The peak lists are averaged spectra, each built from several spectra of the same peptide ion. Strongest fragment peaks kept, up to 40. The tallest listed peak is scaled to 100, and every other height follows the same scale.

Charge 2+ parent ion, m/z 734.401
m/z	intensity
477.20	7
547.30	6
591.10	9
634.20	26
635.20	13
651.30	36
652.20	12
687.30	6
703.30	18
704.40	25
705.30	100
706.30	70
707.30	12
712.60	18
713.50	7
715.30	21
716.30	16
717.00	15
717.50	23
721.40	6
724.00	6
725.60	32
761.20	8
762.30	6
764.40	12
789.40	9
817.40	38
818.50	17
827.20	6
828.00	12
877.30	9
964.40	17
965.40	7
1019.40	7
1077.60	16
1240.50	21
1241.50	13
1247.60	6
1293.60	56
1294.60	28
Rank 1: ARYLSLLPYTDR, confident, 99%
Modified residues: none; Formula: C67H106N18O19; Theoretical neutral mass: 1466.7882 Da
Peak labels: 651.30 = y5; 764.40 = y6; 964.40 = y8; 1240.50 = y10; 704.40 = b6; 817.40 = b7; 1293.60 = b11; 634.20 = y5-NH3; 687.30 = b6-NH3; 1077.60 = y9 or b9; 725.60 = p-H2O²⁺; 635.20 = y5-NH3+i; 652.20 = y5+i; 818.50 = b7+i; 965.40 = y8+i; 1241.50 = y10+i; 1294.60 = b11+i

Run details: Source organism: Escherichia coli. Method used for fragmentation: CID. The fragment scans are low resolution (about ±0.5 m/z).